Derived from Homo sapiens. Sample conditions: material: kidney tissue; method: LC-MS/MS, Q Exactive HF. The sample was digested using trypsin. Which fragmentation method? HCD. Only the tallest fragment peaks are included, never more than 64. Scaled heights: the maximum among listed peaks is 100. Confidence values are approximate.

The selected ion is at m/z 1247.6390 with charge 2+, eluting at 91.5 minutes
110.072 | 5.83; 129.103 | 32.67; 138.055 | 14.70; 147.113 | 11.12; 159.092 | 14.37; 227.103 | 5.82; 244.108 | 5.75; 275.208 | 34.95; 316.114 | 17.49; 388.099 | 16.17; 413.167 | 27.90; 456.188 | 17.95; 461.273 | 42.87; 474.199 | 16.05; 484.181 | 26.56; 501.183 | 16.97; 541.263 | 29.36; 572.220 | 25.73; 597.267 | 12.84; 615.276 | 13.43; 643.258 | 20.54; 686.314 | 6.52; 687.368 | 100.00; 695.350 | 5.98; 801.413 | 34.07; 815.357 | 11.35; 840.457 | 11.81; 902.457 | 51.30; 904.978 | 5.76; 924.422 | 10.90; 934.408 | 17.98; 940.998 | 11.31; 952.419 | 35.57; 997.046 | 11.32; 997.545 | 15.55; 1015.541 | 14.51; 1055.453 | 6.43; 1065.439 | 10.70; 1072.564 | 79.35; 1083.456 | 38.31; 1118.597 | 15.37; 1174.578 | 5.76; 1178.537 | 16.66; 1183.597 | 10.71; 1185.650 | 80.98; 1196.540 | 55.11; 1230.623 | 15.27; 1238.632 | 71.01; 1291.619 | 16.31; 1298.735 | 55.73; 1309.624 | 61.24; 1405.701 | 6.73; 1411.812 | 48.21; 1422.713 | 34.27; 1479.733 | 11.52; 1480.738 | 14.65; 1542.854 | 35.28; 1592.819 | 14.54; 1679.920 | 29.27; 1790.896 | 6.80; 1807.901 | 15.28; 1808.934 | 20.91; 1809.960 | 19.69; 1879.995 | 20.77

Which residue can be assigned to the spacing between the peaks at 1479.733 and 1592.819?
They sit 113.086 apart, and that matches leucine or isoleucine (L/I) (residue mass 113.084).

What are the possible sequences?
EEGWLAEHMLILGITNPEGEKK (prob. 0.99)

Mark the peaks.
110.072 is imm. H | 129.103 is y1-H2O | 147.113 is y1 | 159.092 is imm. W | 227.103 is int. PE | 244.108 is int. GW | 275.208 is y2 | 316.114 is b3 | 413.167 is int. PEGE | 461.273 is y4 | 484.181 is b4-H2O | 541.263 is int. PEGEK | 597.267 is b5-H2O | 615.276 is b5 | 686.314 is b6 | 687.368 is y6 | 801.413 is y7 | 815.357 is b7 | 840.457 is y15 2+ | 902.457 is y8 | 904.978 is y16 2+ | 924.422 is a8 | 934.408 is b8-H2O | 952.419 is b8 | 997.046 is y18 2+ | 997.545 is y18 2+ isotope | 1015.541 is y9 | 1065.439 is b9-H2O | 1072.564 is y10 | 1083.456 is b9 | 1118.597 is y20 2+ | 1174.578 is b21 2+ | 1178.537 is b10-H2O | 1185.650 is y11 | 1196.540 is b10 | 1238.632 is p-H2O 2+ | 1291.619 is b11-H2O | 1298.735 is y12 | 1309.624 is b11 | 1411.812 is y13 | 1422.713 is b12 | 1479.733 is b13 | 1480.738 is b13 isotope | 1542.854 is y14 | 1592.819 is b14 | 1679.920 is y15 | 1790.896 is b16-NH3 | 1807.901 is b16 | 1879.995 is y17

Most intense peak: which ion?
mz=687.368; ion=y6; description=the last 6 residues (PEGEKK), charge 1+

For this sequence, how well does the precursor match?
Against the calculated m/z of 1247.6360, the error is +2.4 ppm.

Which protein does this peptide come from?
Phosphoenolpyruvate carboxykinase, cytosolic [GTP] (PCK1, P35558), residues 257 to 278.